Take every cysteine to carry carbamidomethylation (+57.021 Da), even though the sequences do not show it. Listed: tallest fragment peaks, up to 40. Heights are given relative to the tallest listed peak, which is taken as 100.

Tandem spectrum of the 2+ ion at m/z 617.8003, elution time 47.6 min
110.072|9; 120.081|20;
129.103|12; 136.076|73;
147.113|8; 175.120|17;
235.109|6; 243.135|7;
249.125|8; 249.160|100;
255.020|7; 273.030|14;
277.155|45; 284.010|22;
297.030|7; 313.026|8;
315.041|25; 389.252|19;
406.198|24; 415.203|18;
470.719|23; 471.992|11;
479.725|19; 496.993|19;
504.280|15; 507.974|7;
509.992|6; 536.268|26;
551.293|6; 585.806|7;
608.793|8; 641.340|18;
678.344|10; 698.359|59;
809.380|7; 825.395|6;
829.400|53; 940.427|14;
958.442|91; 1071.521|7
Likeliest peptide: YLEMGHDITR
Probability: 0.99
PTMs: none; Formula: C53H83N15O17S; Cleavages seen: 8 of 9; Protein: DNA-directed RNA polymerase II subunit RPB1 (POLR2A, P24928); Protein positions: 657-666; Residues whose order the peaks leave open: I8-T9
Ion assignments: imm. H 110.072, imm. Y 136.076, y1 175.120, internal LE 243.135, a2 249.160, b2 277.155, y3 389.252, b3 406.198, y7^2+ 415.203, y8-H2O^2+ 470.719, y8^2+ 479.725, y4 504.280, y9^2+ 536.268, prec-H2O^2+ 608.793, y5 641.340, y6 698.359, y7 829.400, y8-H2O 940.427, y8 958.442, y9 1071.521

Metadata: Origin (species): Homo sapiens. The fragments were produced by HCD.